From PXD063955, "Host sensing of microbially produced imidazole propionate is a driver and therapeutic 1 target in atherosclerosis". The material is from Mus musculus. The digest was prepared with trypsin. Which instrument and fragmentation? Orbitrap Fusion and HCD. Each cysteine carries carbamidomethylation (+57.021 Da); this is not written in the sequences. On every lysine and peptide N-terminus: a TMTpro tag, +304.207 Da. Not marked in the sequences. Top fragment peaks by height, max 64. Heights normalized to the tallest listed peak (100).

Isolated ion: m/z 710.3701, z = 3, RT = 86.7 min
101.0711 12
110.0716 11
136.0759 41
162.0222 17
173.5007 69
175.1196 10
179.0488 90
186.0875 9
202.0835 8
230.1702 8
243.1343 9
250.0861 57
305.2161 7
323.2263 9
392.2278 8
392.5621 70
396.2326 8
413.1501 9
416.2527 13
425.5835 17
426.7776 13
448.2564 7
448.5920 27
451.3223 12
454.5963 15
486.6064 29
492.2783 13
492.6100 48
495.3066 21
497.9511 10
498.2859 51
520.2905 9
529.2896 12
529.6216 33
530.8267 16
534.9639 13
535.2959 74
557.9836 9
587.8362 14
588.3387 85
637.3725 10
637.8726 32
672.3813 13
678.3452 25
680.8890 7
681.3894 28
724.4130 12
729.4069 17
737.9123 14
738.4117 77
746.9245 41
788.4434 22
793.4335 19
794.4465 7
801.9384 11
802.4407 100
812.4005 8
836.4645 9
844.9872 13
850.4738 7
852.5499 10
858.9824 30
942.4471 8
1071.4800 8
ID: KDHADVSNQLYAC
How sure: confident, 99%
Modified residues: only the fixed ones
Mass error: +0.8 ppm
Bond coverage: 11 of 12
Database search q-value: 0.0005
Protein: V-type proton ATPase subunit B, brain isoform (Atp6v1b2, P62814)
Protein positions: 413-425
Neutral mass: 2128.088 Da
Specificity: one end was not made by the enzyme
Order not fixed by the main ion series: K1-D2
Ion assignments:
101.0711 → immonium Q
110.0716 → immonium H
136.0759 → immonium Y
179.0488 → y1+
202.0835 → internal-SN
250.0861 → y2+
305.2161 → intact tag
413.1501 → y3+
426.7776 → b2++
495.3066 → b3++
530.8267 → b4++
588.3387 → b5++
637.8726 → b6++
672.3813 → b7-H2O++
681.3894 → b7++
729.4069 → b8-H2O++
738.4117 → b8++
793.4335 → b9-H2O++
802.4407 → b9++
850.4738 → b10-NH3++
852.5499 → b2+
858.9824 → b10++